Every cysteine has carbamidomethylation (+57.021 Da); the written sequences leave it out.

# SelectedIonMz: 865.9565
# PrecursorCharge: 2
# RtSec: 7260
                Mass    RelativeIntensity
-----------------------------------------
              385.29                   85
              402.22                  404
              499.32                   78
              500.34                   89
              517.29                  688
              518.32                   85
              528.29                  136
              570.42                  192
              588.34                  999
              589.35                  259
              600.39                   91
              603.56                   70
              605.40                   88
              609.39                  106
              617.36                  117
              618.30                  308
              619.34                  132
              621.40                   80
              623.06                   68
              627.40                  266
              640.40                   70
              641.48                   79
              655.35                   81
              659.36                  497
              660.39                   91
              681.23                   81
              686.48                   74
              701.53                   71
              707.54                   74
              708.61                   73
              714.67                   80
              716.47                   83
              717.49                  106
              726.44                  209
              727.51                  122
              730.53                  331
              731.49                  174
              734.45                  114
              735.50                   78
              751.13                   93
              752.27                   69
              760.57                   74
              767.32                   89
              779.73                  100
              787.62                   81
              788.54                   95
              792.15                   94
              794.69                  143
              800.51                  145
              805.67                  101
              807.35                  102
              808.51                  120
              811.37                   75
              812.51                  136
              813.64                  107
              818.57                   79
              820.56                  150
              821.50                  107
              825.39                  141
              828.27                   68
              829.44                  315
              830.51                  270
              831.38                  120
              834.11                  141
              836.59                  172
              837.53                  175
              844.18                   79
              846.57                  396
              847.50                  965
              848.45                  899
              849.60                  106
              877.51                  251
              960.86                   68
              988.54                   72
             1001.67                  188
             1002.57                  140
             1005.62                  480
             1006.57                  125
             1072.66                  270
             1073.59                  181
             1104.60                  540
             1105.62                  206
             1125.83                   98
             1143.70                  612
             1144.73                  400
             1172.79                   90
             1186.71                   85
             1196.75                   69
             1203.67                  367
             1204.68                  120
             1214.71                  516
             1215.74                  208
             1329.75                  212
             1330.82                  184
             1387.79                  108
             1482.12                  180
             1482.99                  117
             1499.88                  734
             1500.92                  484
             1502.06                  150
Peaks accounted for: {"y(4)-NH3": 385.29, "y(4)": 402.22, "y(5)-H2O": 499.32, "a(5) or y(5)-NH3": 500.34, "y(5)": 517.29, "y(5) isotope": 518.32, "b(5)": 528.29, "y(6)-H2O": 570.42, "y(6)": 588.34, "y(6) isotope": 589.35, "b(6)-H2O": 609.39, "b(6)": 627.40, "y(7)-H2O": 641.48, "y(7)": 659.36, "y(7) isotope": 660.39, "b(7)": 726.44, "b(7) isotope": 727.51, "y(8)": 730.53, "y(8) isotope": 731.49, "b(8)-H2O": 836.59, "b(8)-NH3": 837.53, "y(9)": 877.51, "y(10)-NH3": 988.54, "b(9)": 1001.67, "b(9) isotope": 1002.57, "y(10)": 1005.62, "y(10) isotope": 1006.57, "b(10)": 1072.66, "b(10) isotope": 1073.59, "y(11)": 1104.60, "y(11) isotope": 1105.62, "b(11)": 1143.70, "b(11) isotope": 1144.73, "a(12) or y(12)-NH3": 1186.71, "b(12)-H2O": 1196.75, "y(12)": 1203.67, "y(12) isotope": 1204.68, "b(12)": 1214.71, "b(12) isotope": 1215.74, "b(13)": 1329.75, "b(13) isotope": 1330.82, "b(15)": 1499.88, "b(15) isotope": 1500.92}
Sequence: TAIEIVVQM(+15.99)AAAN(+0.98)GIGR, almost certain
Modified residues: oxidation on M9 and deamidation on N13
Formula: C73H127N21O25S
Calculated mass: 1729.9033 Da
Error: -2.8 ppm
Intensity explained: 59%
Bond coverage: 10 of 16
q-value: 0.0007
Organism: Homo sapiens
Observed mass: 1729.898 Da

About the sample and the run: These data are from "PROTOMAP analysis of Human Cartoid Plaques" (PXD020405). The sample was sourced from Homo sapiens. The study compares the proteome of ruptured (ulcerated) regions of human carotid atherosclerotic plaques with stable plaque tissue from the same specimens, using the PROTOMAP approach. Conditions of this sample: material: carotid atherosclerotic plaque tissue; clinical group: carotid atherosclerosis; method: SDS-PAGE in-gel tryptic digest, label-free LC-MS/MS; fraction: gel band 9. The proteins underwent trypsin digestion. Fragmentation type: CID. Fragment m/z values are accurate only to about 0.5.